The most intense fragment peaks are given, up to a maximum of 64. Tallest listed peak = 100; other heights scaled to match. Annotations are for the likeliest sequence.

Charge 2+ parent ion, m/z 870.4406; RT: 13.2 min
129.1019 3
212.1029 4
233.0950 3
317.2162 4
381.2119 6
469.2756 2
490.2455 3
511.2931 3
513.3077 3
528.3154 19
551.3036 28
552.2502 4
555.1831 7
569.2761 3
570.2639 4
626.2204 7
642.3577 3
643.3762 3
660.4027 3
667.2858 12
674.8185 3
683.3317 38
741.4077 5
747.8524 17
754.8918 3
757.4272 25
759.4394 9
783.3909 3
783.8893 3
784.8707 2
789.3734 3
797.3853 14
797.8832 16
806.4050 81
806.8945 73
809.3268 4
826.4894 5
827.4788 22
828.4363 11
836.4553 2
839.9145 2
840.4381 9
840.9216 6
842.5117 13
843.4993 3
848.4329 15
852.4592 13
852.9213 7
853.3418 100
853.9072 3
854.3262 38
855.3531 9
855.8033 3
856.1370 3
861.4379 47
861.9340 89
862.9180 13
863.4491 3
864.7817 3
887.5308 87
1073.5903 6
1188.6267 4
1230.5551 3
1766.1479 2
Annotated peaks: 853.34 is b7; 861.93 is prec-17(2+); 887.53 is y7; 861.44 is prec-18(2+); 683.33 is b11(2+); 747.85 is b12(2+); 797.88 is b13(2+) isotope; 797.39 is b13(2+); 667.29 is b5; 759.44 is y6; 1073.59 is y9; 1188.63 is y10; 233.10 is b2; 490.25 is y4; 129.10 is y1-18; 569.28 is b9(2+); 674.82 is b11-17(2+)
Proposed peptides: {"TMYRDADKRLDEVK": "confident"}
PTMs: none; Chemical formula: C73H122N22O25S; Calculated mass: 1738.8672 Da; Precursor mass error: -0.3 ppm; Explained intensity: 48%; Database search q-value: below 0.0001; Protein match: Exopolysaccharide biosynthesis polyprenyl glycosylphosphotransferase (Amuc_0968, B2UQR5); Residues: 316-329; Species: Akkermansia muciniphila; Measured neutral mass: 1738.867 Da; Order not fixed by the main ion series: T1-M2, Y3-R4, A6-D7

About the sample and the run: The sample was taken from Akkermansia muciniphila ATCC BAA-835. Conditions of this sample: strain: MucT (ATCC BAA-835); material: cells; medium: basal medium; treatment: vehicle control; time: 21 h. Protein cleavage by trypsin. For these measurements the instrument was Orbitrap Exploris 480 and fragmentation was done by HCD.